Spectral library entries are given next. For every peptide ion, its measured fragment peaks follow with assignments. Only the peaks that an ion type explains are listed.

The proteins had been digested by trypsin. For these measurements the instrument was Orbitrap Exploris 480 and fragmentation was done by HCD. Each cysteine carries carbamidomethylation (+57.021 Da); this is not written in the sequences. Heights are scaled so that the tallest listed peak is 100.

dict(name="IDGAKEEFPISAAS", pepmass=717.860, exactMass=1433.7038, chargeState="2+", peaks={
    890.425: (100, "b8"),
    177.087: (34, "y2"),
    159.076: (34, "y2-H2O"),
    494.242: (33, "b9 2+"),
    585.292: (31, "b11-H2O 2+"),
    230.113: (31, "y3-H2O"),
    280.166: (28, "internal-PIS-H2O"),
    120.081: (27, "Imm-F"),
    1100.561: (26, "b10"),
    229.118: (19, "b2"),
    183.149: (16, "internal-PI-CO"),
    545.293: (15, "y6"),
    115.087: (14, "internal-AA-CO"),
    143.081: (13, "internal-AA"),
    594.301: (13, "b11 2+"),
    743.362: (13, "b7"),
    211.144: (11, "internal-PI"),
    335.155: (10, "y4"),
    1187.593: (10, "b11"),
    298.176: (10, "internal-PIS"),
    1169.575: (10, "b11-H2O"),
    201.123: (9, "a2"),
    286.140: (8, "b3"),
    550.783: (8, "b10 2+"),
    534.253: (8, "internal-KEEF"),
    1258.627: (8, "b12"),
    317.146: (7, "y4-H2O"),
    620.815: (7, "b12-H2O 2+"),
    445.716: (7, "b8 2+")
})
Conf.: secure, 99%